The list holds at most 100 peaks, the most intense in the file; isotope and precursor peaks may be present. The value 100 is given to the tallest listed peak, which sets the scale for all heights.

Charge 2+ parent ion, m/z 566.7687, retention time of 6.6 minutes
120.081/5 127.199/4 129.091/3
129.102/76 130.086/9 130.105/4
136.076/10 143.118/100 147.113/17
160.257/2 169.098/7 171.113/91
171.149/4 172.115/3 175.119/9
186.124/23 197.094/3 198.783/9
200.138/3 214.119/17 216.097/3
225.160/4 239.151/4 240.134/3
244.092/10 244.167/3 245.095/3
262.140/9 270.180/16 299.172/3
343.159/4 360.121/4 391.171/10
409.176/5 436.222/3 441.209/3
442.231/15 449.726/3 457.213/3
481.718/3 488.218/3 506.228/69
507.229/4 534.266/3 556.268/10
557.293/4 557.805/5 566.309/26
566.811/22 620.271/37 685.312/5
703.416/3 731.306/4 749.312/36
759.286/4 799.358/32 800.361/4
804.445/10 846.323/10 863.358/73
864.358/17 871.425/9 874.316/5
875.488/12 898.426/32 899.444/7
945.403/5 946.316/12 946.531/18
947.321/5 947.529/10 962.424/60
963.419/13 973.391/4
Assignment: AVVNENPM(+15.99)DK - confident
Formula: C46H77N13O18S
Calculated mass: 1131.5230 Da
Mass error: -0.2 ppm
Intensity explained: 74%
Bond coverage: 8 of 9
From protein: Kinesin-like protein 6 (Kif28p, A0A2B4RKA6)
Residues: 345-354
Order not fixed by the main ion series: A1-V2
Explained peaks: 143.12 -> a2; 171.11 -> b2; 129.10 -> y1-H2O; 863.36 -> y7; 506.23 -> y4; 962.42 -> y8; 620.27 -> y5; 749.31 -> y6; 799.36 -> y7-CH4SO; 898.43 -> y8-CH4SO; 186.12 -> internal VN-CO; 864.36 -> y7 M+1; 214.12 -> internal VN; 147.11 -> y1; 270.18 -> b3; 442.23 -> y4-CH4SO; 846.32 -> y7-NH3; 244.09 -> internal NE; 130.09 -> y1-NH3; 262.14 -> y2; 945.40 -> y8-NH3; 685.31 -> y6-CH4SO; 409.18 -> y3; 507.23 -> y4 M+1; 360.12 -> internal PM(+15.99)D; 343.16 -> internal VNE; 800.36 -> y7-CH4SO M+1; 731.31 -> y6-H2O; 130.11 -> y1-H2O M+1; 488.22 -> y4-H2O; 216.10 -> internal NE-CO; 245.10 -> internal PM(+15.99); 172.12 -> b2 M+1; 481.72 -> y8++

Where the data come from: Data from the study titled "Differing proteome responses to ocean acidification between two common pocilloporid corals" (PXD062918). This one is from Stylophora pistillata. The sample: material: whole body tissue; treatment: seawater pCO2 ~480 ppm (control); time: 62 days; medium: seawater at 28 C; method: Q Exactive HF, label-free. Digestion protease: trypsin. How were the ions fragmented? By HCD.